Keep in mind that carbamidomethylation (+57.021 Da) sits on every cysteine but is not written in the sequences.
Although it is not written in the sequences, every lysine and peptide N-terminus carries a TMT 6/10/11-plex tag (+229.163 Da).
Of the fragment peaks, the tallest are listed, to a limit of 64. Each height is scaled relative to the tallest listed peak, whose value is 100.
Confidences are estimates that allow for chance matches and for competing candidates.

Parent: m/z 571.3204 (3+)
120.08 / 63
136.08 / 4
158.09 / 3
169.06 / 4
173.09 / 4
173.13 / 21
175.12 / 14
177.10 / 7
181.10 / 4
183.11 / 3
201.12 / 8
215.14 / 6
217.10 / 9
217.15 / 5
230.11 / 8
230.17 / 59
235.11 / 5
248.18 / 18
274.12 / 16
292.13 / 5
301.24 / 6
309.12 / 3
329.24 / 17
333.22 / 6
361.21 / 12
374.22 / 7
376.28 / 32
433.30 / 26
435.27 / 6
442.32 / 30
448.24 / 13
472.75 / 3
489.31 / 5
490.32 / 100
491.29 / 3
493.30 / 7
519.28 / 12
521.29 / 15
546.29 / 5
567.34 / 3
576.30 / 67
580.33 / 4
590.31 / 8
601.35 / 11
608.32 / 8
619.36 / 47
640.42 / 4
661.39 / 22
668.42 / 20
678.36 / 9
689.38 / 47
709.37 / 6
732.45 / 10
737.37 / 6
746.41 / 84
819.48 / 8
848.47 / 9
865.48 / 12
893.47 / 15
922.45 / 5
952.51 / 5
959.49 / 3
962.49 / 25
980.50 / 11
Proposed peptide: MSAGLGFSLEGGK, probability 0.99
Chemical formula: C70[13C]8H128N16[15N]2O22S
Calculated monoisotopic mass: 1710.9380 Da
Error: +0.8 ppm
Intensity explained: 75%
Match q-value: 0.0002
Source protein: Pro-interleukin-16 (IL16, Q14005)
Residues: 1240-1252
Organism: Homo sapiens
Residues the ladder does not order: none
Fragment matches: 120.08 (immonium F); 173.13 (int(SL-CO)); 183.11 (int(SL-H2O)); 201.12 (int(SL)); 217.10 (int(FS-H2O)); 217.15 (y2^2); 230.17 (intact tag); 235.11 (int(FS)); 274.12 (int(GFS-H2O)); 292.13 (int(GFS)); 333.22 (a1); 361.21 (b1); 376.28 (y1); 433.30 (y2); 448.24 (b2); 490.32 (y3); 491.29 (a3); 519.28 (b3); 576.30 (b4); 601.35 (y4-H2O); 619.36 (y4); 661.39 (a5); 689.38 (b5); 732.45 (y5); 746.41 (b6); 819.48 (y6); 865.48 (a7); 893.47 (b7); 952.51 (a8); 962.49 (b8-H2O); 980.50 (b8)

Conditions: In terms of species, the sample is from Homo sapiens. The sample: material: lung tissue; clinical group: never-smoker lung adenocarcinoma without EGFR or ALK alteration; extract: tryptic peptides, high-pH reversed-phase fraction, global proteome; fraction: 16. The protease here was trypsin. The fragmentation method was HCD, and the measurements were made on Q Exactive.